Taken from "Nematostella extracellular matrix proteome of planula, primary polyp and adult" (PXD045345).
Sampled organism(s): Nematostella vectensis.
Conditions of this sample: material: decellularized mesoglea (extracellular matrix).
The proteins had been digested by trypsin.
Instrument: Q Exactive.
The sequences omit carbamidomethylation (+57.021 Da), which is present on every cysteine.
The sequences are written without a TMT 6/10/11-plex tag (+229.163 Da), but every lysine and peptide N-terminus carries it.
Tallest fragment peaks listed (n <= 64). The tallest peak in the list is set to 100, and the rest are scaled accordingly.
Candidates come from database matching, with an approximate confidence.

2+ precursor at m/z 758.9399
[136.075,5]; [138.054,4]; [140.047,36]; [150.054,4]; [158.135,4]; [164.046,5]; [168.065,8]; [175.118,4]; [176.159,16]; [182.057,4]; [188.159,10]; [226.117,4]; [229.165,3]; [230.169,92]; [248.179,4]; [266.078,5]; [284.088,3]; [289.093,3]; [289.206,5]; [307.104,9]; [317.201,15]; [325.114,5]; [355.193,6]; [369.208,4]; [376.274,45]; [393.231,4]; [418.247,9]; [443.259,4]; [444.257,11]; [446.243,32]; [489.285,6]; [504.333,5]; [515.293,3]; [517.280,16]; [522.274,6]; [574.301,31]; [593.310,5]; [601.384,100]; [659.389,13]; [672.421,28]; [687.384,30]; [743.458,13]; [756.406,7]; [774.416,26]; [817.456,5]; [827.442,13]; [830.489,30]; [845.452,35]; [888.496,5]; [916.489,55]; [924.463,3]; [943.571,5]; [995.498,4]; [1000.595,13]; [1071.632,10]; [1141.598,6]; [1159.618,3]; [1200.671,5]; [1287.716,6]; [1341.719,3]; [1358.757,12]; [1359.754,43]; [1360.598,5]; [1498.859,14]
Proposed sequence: SEAGISAAPQK (confidence 0.99)
Calculated mass: 1515.8663 Da | Protein match: AP complex mu/sigma subunit domain-containing protein (NEMVEDRAFT_v1g101020, A7S1Q2) | Order taken from the database: none
Assignments: internal PQ 226.117 | intact tag 230.169 | a1 289.206 | b1 317.201 | y1 376.274 | a2 418.247 | b2 446.243 | a3 489.285 | y2 504.333 | b3 517.280 | b4 574.301 | y3 601.384 | a5 659.389 | y4 672.421 | b5 687.384 | y5 743.458 | b6-H2O 756.406 | b6 774.416 | a7 817.456 | b7-H2O 827.442 | y6 830.489 | b7 845.452 | a8 888.496 | b8 916.489 | y7 943.571 | y8 1000.595 | y9 1071.632 | b10 1141.598 | y10 1200.671